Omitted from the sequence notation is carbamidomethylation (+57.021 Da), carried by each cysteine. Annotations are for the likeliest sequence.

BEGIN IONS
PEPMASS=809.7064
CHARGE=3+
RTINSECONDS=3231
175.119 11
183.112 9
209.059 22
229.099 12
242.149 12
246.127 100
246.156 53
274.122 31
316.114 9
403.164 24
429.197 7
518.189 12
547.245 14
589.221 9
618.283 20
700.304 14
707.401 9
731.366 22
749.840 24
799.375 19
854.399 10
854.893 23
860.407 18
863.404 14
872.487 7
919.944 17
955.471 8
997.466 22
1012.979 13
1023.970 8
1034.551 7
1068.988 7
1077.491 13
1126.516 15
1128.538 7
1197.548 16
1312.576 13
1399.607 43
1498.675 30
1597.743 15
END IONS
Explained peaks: {"175.12": "y1 +R", "246.16": "y2 +A", "547.25": "y5 +GED", "618.28": "y6 +A", "731.37": "y7 +L", "860.41": "y8 +E", "997.47": "y9 +H", "1126.52": "y10 +E", "1197.55": "y11 +A", "1312.58": "y12 +D", "1399.61": "y13 +S", "700.30": "y13²⁺", "1498.68": "y14 +V", "749.84": "y14²⁺", "1597.74": "y15 +V", "799.38": "y15²⁺", "863.40": "y16²⁺ +Q", "919.94": "y17²⁺ +L", "955.47": "y18²⁺ +A", "1012.98": "y19²⁺ +D", "1077.49": "y20²⁺ +E", "274.12": "b2 +CL", "403.16": "b3 +E", "518.19": "b4 +D", "589.22": "b5 +A", "854.40": "y16-H2O²⁺", "854.89": "y16-NH3²⁺", "1068.99": "y20-NH3²⁺", "246.13": "a2", "242.15": "int LQ", "316.11": "int EDA", "429.20": "int LEDA"}
Peptide matches:
  CLEDALQVVSDAEHELAGEDAR (confidence 0.99)
PTMs: only the fixed ones
Monoisotopic mass: 2426.1020 Da
Error: -1.9 ppm
From protein: Tetratricopeptide repeat-containing protein (TGGT1_249480, S7WGE6)
Measured neutral mass: 2426.097 Da
Residues whose order the peaks leave open: C1-L2, G18-D20

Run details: The sample material stems from Toxoplasma gondii GT1. Digestion was done with trypsin. The mass spectrometer used for acquisition was Q Exactive.